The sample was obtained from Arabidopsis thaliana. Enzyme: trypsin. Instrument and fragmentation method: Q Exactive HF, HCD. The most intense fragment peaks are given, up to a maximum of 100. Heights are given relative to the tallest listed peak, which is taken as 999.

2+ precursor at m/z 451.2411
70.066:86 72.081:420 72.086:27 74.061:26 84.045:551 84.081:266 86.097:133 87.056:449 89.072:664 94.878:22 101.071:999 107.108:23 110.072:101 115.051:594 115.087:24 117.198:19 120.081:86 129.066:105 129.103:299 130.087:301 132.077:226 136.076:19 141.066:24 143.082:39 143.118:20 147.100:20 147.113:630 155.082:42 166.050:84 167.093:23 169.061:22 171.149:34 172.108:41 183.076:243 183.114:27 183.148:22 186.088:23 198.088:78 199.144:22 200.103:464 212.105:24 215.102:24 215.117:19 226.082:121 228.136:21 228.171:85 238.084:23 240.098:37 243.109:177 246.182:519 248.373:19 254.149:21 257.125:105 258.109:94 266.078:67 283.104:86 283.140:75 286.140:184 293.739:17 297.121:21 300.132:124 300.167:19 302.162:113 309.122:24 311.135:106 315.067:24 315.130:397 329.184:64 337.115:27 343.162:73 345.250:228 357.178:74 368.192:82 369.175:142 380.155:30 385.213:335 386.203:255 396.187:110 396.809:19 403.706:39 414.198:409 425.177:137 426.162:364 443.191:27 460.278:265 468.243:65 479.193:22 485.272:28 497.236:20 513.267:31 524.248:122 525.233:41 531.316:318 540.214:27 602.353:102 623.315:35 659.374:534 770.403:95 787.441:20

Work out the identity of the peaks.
{"147.113": "y1 +K", "246.182": "y2 +V", "345.250": "y3 +V", "460.278": "y4 +D", "531.316": "y5 +A", "602.353": "y6 +A", "659.374": "y7 +G", "115.051": "b1 +[Carbamyl]-A", "243.109": "b2 +Q", "300.132": "b3 +G", "129.103": "y1-H2O", "130.087": "y1-NH3", "228.171": "y2-H2O", "770.403": "y8-NH3", "385.213": "y8-H2O++", "226.082": "b2-NH3", "283.104": "b3-NH3", "425.177": "b5-NH3", "87.056": "a1", "215.117": "a2", "200.103": "int GAA", "257.125": "int QGA", "258.109": "int AAD", "286.140": "int ADV", "315.130": "int GAAD", "357.178": "int AADV", "72.081": "Imm-V", "84.045": "Imm-Q-NH3", "84.081": "Imm-K-NH3", "101.071": "Imm-Q"}

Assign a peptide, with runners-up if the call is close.
[Carbamyl]-AQGAADVVK
Estimated probability: 0.85
Competing matches: none of these (confidence 0.15)

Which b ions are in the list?
b1, b2 and b3.

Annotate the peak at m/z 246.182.
Peak m/z 246.182 -> y2: the last 2 residues (VK), charge 1+.

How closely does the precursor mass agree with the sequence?
The calculated m/z equals 451.2405; accordingly, the error equals +1.3 ppm.